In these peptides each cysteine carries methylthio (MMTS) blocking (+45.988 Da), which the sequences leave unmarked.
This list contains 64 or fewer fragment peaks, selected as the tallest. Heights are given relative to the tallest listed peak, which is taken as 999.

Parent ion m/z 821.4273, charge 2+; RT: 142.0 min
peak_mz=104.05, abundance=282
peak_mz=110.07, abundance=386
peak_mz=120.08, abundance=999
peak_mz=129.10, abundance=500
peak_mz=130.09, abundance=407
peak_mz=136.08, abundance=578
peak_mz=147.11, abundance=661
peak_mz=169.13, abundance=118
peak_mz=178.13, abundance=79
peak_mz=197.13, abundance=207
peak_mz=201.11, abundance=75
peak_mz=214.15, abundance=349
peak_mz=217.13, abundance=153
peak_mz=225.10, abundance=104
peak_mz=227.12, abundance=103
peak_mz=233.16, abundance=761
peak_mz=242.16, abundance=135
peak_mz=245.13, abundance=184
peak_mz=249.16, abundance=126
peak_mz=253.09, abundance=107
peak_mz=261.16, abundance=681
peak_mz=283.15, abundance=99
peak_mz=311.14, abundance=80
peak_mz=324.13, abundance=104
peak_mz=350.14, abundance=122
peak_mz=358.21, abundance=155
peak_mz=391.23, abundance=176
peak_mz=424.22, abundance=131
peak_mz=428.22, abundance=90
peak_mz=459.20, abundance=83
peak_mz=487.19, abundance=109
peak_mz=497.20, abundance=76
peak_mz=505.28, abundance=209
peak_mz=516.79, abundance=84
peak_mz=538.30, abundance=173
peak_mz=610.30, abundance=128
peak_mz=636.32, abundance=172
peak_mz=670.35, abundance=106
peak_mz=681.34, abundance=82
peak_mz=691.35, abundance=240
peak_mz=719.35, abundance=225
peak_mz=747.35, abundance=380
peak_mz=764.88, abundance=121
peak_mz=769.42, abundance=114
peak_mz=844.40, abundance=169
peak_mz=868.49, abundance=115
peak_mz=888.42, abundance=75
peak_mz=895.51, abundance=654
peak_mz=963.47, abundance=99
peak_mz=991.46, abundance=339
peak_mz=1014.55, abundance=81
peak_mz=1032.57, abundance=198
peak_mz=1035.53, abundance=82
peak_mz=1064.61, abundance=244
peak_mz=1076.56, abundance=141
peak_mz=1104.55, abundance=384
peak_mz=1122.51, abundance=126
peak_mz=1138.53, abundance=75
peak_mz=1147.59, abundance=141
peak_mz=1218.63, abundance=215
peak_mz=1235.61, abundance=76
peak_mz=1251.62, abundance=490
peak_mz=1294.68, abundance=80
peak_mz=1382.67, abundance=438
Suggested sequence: LFYADHPFIFMIK, probability 99%
Modifications: none | Elemental formula: C83H116N16O17S | Monoisotopic mass: 1640.8425 Da | Precursor mass error: -1.5 ppm | Backbone bonds with an ion: 12 of 12 | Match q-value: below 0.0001 | From protein: Serpin H1 (SERPINH1, P13731) | Residues: 368-380 | Taxon: Gallus gallus | Neutral mass: 1640.840 Da
Annotated peaks: imm(F) (120.08), a2 (233.16), b2 (261.16), y1 (147.11), y7 (895.51), imm(Y) (136.08), b10 (1251.62), b11 (1382.67), y1-NH3 (130.09), imm(H) (110.07), b9 (1104.55), b6 (747.35), b8 (991.46), imm(M) (104.05), y11(2+) (691.35), a6 (719.35), y10 (1218.63), internal PFIF (505.28), y8 (1032.57), internal PF (245.13), y3 (391.23), y4 (538.30), internal PFIFM (636.32), b7 (844.40), internal PFI (358.21), y9 (1147.59), a9 (1076.56), b3 (424.22), y12(2+) (764.88), internal YADH (487.19), internal DH (253.09), internal ADH (324.13), internal FY-CO (283.15), a8 (963.47), y8(2+) (516.79), internal FY (311.14), internal FYAD (497.20)

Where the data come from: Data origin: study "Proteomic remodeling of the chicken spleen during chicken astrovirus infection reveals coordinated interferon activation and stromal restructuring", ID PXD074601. The analysed material came from Gallus gallus. Sample details: strain: specific-pathogen-free White Leghorn; material: spleen; time: 4 days post-infection. For digestion, trypsin was used. MS used: Q Exactive.